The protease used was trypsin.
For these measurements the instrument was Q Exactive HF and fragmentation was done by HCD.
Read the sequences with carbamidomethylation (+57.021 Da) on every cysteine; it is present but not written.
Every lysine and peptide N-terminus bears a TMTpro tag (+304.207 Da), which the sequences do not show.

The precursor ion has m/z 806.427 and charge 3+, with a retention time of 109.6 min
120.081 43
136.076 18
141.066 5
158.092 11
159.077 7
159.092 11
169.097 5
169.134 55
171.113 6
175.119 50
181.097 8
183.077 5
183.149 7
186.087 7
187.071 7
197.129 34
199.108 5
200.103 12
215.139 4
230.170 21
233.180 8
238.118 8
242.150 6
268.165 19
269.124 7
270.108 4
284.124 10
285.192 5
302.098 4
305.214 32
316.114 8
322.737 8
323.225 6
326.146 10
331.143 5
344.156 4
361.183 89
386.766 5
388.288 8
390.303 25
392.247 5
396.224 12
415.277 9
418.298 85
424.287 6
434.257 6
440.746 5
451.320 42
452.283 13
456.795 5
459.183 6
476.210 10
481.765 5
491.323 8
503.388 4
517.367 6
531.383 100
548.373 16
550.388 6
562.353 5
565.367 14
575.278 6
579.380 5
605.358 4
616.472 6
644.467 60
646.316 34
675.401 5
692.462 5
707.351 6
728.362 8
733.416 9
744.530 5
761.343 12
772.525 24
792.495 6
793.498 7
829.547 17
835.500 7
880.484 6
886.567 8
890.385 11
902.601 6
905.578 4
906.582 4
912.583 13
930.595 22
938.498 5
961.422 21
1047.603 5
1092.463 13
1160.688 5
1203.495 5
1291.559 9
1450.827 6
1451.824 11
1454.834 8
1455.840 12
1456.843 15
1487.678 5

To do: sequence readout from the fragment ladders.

Precursor at m/z 806.427 and 3+, hence neutral mass 2416.259 Da.

The y-ion series, read from the C-terminus, with a start of 19.018 (water plus a proton):
y1 175.119: +156.101 = R
y ion 361.183: +186.064 = a gap that could be W, or A + D, or E + G
y ion 476.210: +115.027 = D
y ion 575.278: +99.068 = V
y ion 646.316: +71.038 = A
y ion 761.343: +115.027 = D
y ion 890.385: +129.042 = E
y ion 961.422: +71.037 = A
y ion 1092.463: +131.041 = M
y ion 1291.559: +199.096 = a gap that could be A + Q
y ion 1487.678: +196.119 = a gap that could be P + V
Between the last y ion and the whole peptide (MH+): 929.59 = an unread stretch

For the b series, read from the N-terminus and start from a proton (1.007):
b1 418.298: +417.291 = L/I with the terminal +304.21
b2 531.383: +113.085 = L/I
b3 644.467: +113.084 = L/I
b4 772.525: +128.058 = Q
b5 829.547: +57.022 = G
b6 930.595: +101.048 = T
b ion 1456.843: +526.248 = an unread stretch

What the steps support is LLLQGT<196.119><199.096>MAEDAVD<186.064>R; they leave the rest open. Leu and Ile weigh the same, so both are written L.

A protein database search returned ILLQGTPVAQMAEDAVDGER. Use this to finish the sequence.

196.119 = PV (calculated 196.121)
199.096 = AQ (calculated 199.096)
186.064 = GE (calculated 186.064)
The peptide's calculated mass is 2416.259 Da.

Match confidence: 99%
Peaks accounted for: 141.07 = int. GT-H2O | 158.09 = y1-NH3 | 159.08 = int. GT | 169.13 = int. PV-CO | 171.11 = int. VA | 175.12 = y1 | 181.10 = y3++ | 186.09 = int. QG | 187.07 = int. DA | 197.13 = int. PV | 199.11 = int. TP | 200.10 = int. AQ | 242.15 = int. LQ | 268.17 = int. PVA | 302.10 = int. DGE | 305.21 = tag ion | 316.11 = int. AED | 331.14 = int. AQM | 344.16 = y3-NH3 | 361.18 = y3 | 390.30 = a1 | 396.22 = int. PVAQ | 418.30 = b1 | 459.18 = y4-NH3 | 476.21 = y4 | 503.39 = a2 | 531.38 = b2 | 575.28 = y5 | 616.47 = a3 | 644.47 = b3 | 646.32 = y6 | 744.53 = a4 | 761.34 = y7 | 772.53 = b4 | 829.55 = b5 | 890.39 = y8 | 902.60 = a6 | 912.58 = b6-H2O | 930.60 = b6 | 961.42 = y9 | 1092.46 = y10 | 1203.50 = y11-NH3 | 1291.56 = y12 | 1456.84 = b11 | 1487.68 = y14